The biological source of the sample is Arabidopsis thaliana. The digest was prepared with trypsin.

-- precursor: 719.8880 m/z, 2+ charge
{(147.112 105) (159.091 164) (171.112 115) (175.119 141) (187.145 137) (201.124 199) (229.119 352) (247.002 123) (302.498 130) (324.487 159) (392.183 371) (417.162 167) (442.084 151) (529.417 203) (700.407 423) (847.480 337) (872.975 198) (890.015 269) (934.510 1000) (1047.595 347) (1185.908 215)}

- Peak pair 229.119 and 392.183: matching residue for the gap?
  The residue mass of tyrosine (Y) is 163.063, which matches the gap of 163.064.

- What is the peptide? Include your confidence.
  DLYLSFQGLLNR (99%)

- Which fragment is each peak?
  934.510 y8
700.407 y6
392.183 b3
229.119 b2
1047.595 y9
847.480 y7
201.124 a2
175.119 y1
171.112 int(GL)

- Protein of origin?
  (thale cress) hypothetical protein (At1g16520, A0A178W1A5), residues 311 to 322.

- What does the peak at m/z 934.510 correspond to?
  The identity of the m/z 934.510 peak is y8: the last 8 residues (SFQGLLNR), charge 1+.

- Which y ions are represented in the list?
  y1, y6, y7, y8 and y9.